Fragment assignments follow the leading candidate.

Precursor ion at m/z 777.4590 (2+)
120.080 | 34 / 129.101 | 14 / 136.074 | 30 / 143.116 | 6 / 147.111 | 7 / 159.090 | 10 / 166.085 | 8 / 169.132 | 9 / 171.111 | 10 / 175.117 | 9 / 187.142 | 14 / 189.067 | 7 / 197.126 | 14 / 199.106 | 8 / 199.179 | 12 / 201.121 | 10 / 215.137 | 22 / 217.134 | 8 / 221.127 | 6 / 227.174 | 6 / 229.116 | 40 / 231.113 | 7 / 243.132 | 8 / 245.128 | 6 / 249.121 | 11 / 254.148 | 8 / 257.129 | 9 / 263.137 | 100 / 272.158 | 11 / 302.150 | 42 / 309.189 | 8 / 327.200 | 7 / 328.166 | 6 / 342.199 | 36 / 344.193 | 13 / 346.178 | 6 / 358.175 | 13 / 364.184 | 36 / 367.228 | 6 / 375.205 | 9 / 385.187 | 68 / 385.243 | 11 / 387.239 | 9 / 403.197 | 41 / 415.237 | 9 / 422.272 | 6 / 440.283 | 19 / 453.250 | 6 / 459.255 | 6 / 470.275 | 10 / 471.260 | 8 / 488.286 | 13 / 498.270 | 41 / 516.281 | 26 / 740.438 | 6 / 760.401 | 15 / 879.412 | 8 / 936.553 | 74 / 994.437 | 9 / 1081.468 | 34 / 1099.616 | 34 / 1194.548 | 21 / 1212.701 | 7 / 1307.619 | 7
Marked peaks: 175.117 = y1; 740.438 = y7; 936.553 = y9; 1099.616 = y10; 1212.701 = y11; 229.116 = b2; 342.199 = b3; 201.121 = a2; 136.074 = imm Y
Best match: VELIYPVALNPGLR, likely, 80% / anything else, long shot, 20%
Precursor neutral mass: 1552.903 Da

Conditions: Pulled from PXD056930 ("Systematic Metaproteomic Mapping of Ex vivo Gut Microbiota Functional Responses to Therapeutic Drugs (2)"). Conditions of this sample: organism: human gut metagenome; material: feces (ex vivo cultured gut microbiota). The protein sample was treated with trypsin for digestion. Precursors were fragmented using HCD; instrument: Orbitrap Exploris 480.